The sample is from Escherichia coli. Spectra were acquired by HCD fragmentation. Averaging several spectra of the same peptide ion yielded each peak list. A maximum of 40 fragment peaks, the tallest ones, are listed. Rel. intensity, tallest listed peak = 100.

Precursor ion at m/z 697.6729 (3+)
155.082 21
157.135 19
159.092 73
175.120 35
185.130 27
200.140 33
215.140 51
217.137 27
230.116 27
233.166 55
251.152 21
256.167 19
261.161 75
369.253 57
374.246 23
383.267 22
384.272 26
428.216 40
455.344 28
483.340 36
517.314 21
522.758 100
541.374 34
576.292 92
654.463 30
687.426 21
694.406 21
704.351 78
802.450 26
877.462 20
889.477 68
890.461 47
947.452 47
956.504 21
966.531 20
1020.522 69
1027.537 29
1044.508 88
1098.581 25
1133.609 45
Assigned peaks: 159.092 is Imm-W, 175.120 is y(1), 522.758 is y(9)(2+), 576.292 is y(5), 704.351 is y(6), 947.452 is y(8), 1044.508 is y(9)
Candidate peptides:
1. SALNTNIFGEPGWQGTGWR [strong, 90%]
Modifications: none | Formula: C94H135N27O28 | Species: Escherichia coli | Residues the ladder does not order: S1-E10, G12-W13, G15-W18